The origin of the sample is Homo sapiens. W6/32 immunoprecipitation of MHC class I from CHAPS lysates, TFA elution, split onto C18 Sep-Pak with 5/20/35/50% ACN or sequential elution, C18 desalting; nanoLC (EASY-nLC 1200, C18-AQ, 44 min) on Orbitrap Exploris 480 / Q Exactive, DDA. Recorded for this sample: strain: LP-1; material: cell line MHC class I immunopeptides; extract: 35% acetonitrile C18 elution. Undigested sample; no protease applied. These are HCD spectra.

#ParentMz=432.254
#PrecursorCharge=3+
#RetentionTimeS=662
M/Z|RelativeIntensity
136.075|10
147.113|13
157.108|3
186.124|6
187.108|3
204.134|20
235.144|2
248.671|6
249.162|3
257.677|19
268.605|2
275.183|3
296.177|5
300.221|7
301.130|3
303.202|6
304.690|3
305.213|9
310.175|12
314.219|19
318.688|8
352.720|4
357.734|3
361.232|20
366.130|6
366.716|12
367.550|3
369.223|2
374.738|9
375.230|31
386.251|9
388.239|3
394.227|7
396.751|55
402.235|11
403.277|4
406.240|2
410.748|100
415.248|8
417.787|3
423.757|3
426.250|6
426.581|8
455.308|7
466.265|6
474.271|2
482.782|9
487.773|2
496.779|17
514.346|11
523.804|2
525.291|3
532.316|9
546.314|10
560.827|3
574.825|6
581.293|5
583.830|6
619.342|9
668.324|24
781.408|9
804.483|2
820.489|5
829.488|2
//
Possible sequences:
#1 RTKKLSDYVGK - 0.99
Elemental formula: C57H99N17O17
Calculated mass: 1293.7405 Da
Explained intensity: 41%
Source protein: Cilia- and flagella-associated protein 298 (CFAP298, P57076)
Protein positions: 200-210
Order taken from the database: R1-K3
Assigned peaks:
136.075: immonium Y
147.113: y1
186.124: y2-H2O
187.108: y2-NH3
204.134: y2
248.671: b4-H2O++
249.162: b4-NH3++
257.677: b4++
303.202: y3
305.213: b5-H2O++
314.219: b5++
357.734: b6++
366.130: internal SDY
369.223: b3-NH3
386.251: b3
406.240: b7-H2O++
415.248: b7++
426.250: parent-H2O+++
426.581: parent-NH3+++
466.265: y4
487.773: b8-H2O++
496.779: b8++
514.346: b4
546.314: b9++
560.827: y10-H2O++
574.825: b10++
581.293: y5
668.324: y6
781.408: y7
829.488: b7